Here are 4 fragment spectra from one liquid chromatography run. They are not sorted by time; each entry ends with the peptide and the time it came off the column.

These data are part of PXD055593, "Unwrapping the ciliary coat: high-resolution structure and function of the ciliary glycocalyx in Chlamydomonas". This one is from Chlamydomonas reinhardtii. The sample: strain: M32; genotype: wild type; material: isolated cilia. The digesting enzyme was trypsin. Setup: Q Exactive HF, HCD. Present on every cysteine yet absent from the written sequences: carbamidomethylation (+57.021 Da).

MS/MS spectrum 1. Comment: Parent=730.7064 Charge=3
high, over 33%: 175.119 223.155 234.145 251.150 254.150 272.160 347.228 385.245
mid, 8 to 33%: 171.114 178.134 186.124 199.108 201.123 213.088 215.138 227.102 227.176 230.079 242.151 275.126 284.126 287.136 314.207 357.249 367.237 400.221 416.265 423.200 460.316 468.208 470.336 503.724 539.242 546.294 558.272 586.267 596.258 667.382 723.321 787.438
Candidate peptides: {"HLGDYHPDAANVLAGLADNVK": "almost certain"}
Identified fragments: 223.155 -> a2 | 242.151 -> LAG internal | 251.150 -> b2 | 284.126 -> PDA internal | 423.200 -> b4 | 468.208 -> b8++ | 503.724 -> b9++ | 539.242 -> b10++ | 546.294 -> y5 | 558.272 -> a5 | 586.267 -> b5 | 596.258 -> b11++ | 723.321 -> b6 | 787.438 -> y8
RT: 129.9 min

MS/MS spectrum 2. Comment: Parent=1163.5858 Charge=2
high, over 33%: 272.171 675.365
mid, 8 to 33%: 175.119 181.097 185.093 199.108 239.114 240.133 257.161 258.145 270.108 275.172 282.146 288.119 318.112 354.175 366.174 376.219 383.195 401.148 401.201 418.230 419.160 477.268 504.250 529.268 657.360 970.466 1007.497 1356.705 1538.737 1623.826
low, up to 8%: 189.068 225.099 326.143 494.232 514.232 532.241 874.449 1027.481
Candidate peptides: {"MGETILSHTGPGAQTGIPTTTQK": "almost certain"}
Identified fragments: 181.097 -> PT-H2O internal | 189.068 -> b2 | 199.108 -> PT internal | 225.099 -> SH internal | 239.114 -> HT internal | 257.161 -> y2-H2O | 258.145 -> y2-NH3 | 270.108 -> GET-H2O internal | 275.172 -> y2 | 288.119 -> GET internal | 318.112 -> b3 | 354.175 -> PGAQ internal | 376.219 -> y3 | 401.148 -> b4-H2O | 401.201 -> GETI internal | 419.160 -> b4 | 477.268 -> y4 | 504.250 -> a5 | 514.232 -> b5-H2O | 532.241 -> b5 | 657.360 -> y6-H2O | 675.365 -> y6 | 970.466 -> b9 | 1027.481 -> b10 | 1356.705 -> y14 | 1538.737 -> b16
RT: 90.2 min

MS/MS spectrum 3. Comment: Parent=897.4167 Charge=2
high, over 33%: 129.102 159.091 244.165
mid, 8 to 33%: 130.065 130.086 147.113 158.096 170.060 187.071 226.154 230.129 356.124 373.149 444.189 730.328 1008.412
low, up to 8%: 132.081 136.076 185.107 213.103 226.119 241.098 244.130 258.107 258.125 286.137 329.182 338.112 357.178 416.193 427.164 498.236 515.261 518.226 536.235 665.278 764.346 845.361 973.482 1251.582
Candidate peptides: {"WADAVYDKEEVEDPK": "almost certain"}
Identified fragments: 129.102 -> y1-H2O | 130.086 -> y1-NH3 | 136.076 -> Imm-Y | 147.113 -> y1 | 159.091 -> Imm-W | 187.071 -> AD internal | 226.154 -> y2-H2O | 230.129 -> a2 | 244.130 -> DK internal | 244.165 -> y2 | 258.107 -> ADA internal | 258.125 -> b2 | 286.137 -> DAV internal | 357.178 -> ADAV internal | 373.149 -> b3 | 416.193 -> a4 | 444.189 -> b4 | 536.235 -> YDKE internal | 973.482 -> y8 | 1251.582 -> y10
RT: 74.9 min

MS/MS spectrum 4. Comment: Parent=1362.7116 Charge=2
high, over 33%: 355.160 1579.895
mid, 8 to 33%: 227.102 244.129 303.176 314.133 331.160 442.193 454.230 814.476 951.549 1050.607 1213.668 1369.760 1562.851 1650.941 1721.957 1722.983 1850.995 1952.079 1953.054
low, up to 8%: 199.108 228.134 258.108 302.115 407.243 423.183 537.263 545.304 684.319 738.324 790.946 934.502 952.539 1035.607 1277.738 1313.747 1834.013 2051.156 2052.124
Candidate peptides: {"MTSPEQVTEAAPLGVYVHGLVLEGAR": "almost certain"}
Identified fragments: 199.108 -> PE-CO internal | 227.102 -> PE internal | 228.134 -> QV internal | 258.108 -> EQ internal | 302.115 -> b3-H2O | 303.176 -> y3 | 314.133 -> SPE internal | 355.160 -> PEQ internal | 407.243 -> VHGL internal | 442.193 -> SPEQ internal | 454.230 -> PEQV internal | 545.304 -> y5 | 684.319 -> PEQVTE internal | 814.476 -> y8 | 934.502 -> y9-NH3 | 951.549 -> y9 | 1050.607 -> y10 | 1213.668 -> y11 | 1369.760 -> y13 | 1562.851 -> y15-NH3 | 1579.895 -> y15 | 1650.941 -> y16 | 1721.957 -> y17 | 1834.013 -> y18-NH3 | 1850.995 -> y18 | 1952.079 -> y19 | 2051.156 -> y20
RT: 158.5 min